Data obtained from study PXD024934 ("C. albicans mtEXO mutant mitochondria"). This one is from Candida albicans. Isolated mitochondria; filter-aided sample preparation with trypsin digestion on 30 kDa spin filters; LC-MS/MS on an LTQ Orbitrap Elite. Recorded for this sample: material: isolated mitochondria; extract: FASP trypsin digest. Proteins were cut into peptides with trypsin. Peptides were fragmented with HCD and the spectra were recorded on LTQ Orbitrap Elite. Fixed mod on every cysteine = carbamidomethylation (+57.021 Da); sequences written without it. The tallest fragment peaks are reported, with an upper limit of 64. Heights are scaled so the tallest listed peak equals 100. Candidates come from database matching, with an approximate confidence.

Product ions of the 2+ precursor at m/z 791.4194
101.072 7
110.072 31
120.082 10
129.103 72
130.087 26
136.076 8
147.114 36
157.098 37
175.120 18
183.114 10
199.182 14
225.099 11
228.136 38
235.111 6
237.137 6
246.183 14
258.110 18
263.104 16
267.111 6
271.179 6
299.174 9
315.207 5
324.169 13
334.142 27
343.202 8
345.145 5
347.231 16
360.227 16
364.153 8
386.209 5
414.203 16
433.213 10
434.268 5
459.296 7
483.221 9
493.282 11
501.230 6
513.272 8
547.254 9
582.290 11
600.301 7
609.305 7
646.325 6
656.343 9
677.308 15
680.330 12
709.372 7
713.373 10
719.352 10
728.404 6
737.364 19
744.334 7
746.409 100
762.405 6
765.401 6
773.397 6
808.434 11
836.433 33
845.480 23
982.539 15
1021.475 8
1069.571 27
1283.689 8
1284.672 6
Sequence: GVAADVSHVPTNSTVK
Assignment confidence: 99%
Other possibilities: none in contention
Elemental formula: C67H112N20O24
Theoretical neutral mass: 1580.8158 Da
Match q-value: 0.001
Organism: Candida albicans
Specificity: one end was not made by the enzyme
Order taken from the database: G1-V2, P10-N12
Fragment matches: 147.114 -> y1 +K, 246.183 -> y2 +V, 347.231 -> y3 +T, 434.268 -> y4 +S, 746.409 -> y7 +PTN, 845.480 -> y8 +V, 982.539 -> y9 +H, 1069.571 -> y10 +S, 713.373 -> y14++, 157.098 -> b2 +GV, 228.136 -> b3 +A, 299.174 -> b4 +A, 414.203 -> b5 +D, 513.272 -> b6 +V, 600.301 -> b7 +S, 737.364 -> b8 +H, 836.433 -> b9 +V, 130.087 -> y1-NH3, 728.404 -> y7-H2O, 582.290 -> b7-H2O, 719.352 -> b8-H2O, 609.305 -> b13-H2O++, 129.103 -> a2, 271.179 -> a4, 386.209 -> a5, 709.372 -> a8, 808.434 -> a9, 225.099 -> internal SH, 237.137 -> internal HV, 258.110 -> internal AAD, 324.169 -> internal VSH, 501.230 -> internal PTNST, 110.072 -> imm. H